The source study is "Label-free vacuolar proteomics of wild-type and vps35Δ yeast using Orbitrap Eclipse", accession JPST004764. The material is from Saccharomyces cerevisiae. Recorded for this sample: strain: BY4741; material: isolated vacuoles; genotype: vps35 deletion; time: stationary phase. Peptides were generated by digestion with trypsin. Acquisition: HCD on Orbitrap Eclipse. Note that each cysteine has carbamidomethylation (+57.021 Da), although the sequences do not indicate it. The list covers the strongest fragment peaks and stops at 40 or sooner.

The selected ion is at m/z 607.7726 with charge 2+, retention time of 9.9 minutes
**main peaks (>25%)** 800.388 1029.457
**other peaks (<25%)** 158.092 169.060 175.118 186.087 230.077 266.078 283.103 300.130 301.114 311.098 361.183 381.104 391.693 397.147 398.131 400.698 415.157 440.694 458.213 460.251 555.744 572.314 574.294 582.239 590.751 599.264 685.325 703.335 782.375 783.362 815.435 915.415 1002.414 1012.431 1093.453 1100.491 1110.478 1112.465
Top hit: NANDPENVGER
Reliability: 0.99
Could also be: none
Theoretical neutral mass: 1213.5323 Da
Error: -1.4 ppm
Explained intensity: 88%
Bonds covered: 9 of 10
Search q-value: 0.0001
Source protein: Pleiotropic ABC efflux transporter of multiple drugs (PDR5, P33302)
Measured neutral mass: 1213.531 Da
Matched peaks:
- 800.388: y7+
- 1029.457: y9+
- 915.415: y8+
- 158.092: a2+
- 186.087: b2+
- 400.698: y7++
- 361.183: y3+
- 574.294: y5+
- 415.157: b4+
- 398.131: b4-NH3+
- 703.335: y6+
- 1012.431: y9-NH3+
- 460.251: y4+
- 300.130: b3+
- 283.103: b3-NH3+
- 301.114: internal AND
- 175.118: y1+
- 230.077: internal ND
- 599.264: precursor-NH3++
- 685.325: y6-H2O+
- 169.060: b2-NH3+
- 458.213: y8++
- 783.362: y7-NH3+
- 391.693: y7-H2O++
- 782.375: y7-H2O+
- 397.147: b4-H2O+
- 1100.491: y10+